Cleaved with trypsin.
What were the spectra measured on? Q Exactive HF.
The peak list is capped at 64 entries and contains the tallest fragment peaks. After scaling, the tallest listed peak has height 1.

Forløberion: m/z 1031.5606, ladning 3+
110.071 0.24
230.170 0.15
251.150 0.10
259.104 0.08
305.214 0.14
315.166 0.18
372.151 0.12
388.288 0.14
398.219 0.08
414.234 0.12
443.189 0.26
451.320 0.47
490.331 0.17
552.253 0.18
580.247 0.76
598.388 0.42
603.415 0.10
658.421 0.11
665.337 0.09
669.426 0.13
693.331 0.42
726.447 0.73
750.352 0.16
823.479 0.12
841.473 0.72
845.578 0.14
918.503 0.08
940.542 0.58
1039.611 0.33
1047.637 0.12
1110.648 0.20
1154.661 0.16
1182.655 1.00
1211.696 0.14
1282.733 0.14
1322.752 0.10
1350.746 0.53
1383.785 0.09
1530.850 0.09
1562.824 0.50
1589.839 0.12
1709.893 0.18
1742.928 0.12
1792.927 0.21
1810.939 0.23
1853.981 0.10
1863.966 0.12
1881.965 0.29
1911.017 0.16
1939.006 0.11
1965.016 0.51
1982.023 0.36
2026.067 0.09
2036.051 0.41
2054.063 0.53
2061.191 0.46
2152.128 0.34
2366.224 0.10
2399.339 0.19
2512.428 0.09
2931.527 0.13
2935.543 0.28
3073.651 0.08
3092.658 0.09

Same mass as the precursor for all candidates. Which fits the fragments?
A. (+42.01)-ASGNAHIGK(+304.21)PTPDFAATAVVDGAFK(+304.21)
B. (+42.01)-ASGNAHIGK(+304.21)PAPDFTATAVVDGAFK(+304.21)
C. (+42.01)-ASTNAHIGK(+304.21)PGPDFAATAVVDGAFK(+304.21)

B

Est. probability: 99%
Marked peaks:
* 110.07 = immonium H
* 251.15 = internal-HI
* 259.10 = internal-SGN
* 305.21 = intact tag
* 372.15 = b4+
* 443.19 = b5+
* 451.32 = y1+
* 490.33 = internal-GK(+304.21)
* 552.25 = a6+
* 580.25 = b6+
* 598.39 = y2+
* 603.42 = internal-IGK(+304.21)
* 658.42 = internal-GK(+304.21)PA
* 665.34 = a7+
* 669.43 = y3+
* 693.33 = b7+
* 726.45 = y4+
* 750.35 = b8+
* 841.47 = y5+
* 940.54 = y6+
* 1039.61 = y7+
* 1110.65 = y8+
* 1154.66 = a9+
* 1182.66 = b9+
* 1211.70 = y9+
* 1282.73 = y10+
* 1322.75 = a11+
* 1350.75 = b11+
* 1383.79 = y11+
* 1530.85 = y12+
* 1562.82 = b13+
* 1709.89 = b14+
* 1742.93 = y14+
* 1792.93 = b15-H2O+
* 1810.94 = b15+
* 1853.98 = a16+
* 1863.97 = b16-H2O+
* 1881.97 = b16+
* 1911.02 = y16+
* 1965.02 = b17-H2O+
* 2026.07 = a18+
* 2036.05 = b18-H2O+
* 2054.06 = b18+
* 3092.66 = precursor+